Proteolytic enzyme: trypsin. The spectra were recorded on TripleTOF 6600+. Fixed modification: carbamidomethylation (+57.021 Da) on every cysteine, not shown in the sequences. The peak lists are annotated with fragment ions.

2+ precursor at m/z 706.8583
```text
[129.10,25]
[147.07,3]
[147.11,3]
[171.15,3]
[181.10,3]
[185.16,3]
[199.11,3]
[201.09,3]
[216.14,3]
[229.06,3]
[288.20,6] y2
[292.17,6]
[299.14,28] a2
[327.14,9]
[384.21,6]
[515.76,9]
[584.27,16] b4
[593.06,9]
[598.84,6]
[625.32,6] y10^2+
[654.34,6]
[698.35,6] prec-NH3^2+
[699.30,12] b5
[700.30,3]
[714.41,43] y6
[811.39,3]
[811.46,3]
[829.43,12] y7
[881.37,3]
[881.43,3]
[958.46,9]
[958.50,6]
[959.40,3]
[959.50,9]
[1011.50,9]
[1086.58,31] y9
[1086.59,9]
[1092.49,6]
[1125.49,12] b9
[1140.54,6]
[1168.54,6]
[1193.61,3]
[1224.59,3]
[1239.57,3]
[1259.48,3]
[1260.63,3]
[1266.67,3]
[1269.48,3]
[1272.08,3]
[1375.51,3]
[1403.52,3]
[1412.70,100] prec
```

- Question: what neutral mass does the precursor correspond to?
  1411.702 Da, which is the difference m/z − 1.00728 multiplied by 2.

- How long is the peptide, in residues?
  Length: 11 residues.

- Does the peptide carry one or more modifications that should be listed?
  Nope.

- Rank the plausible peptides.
  YYKEDPSLEIR (very likely, 95%)

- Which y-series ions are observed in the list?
  y2, y6, y7, y9 and y10.

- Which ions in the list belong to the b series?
  b4, b5 and b9.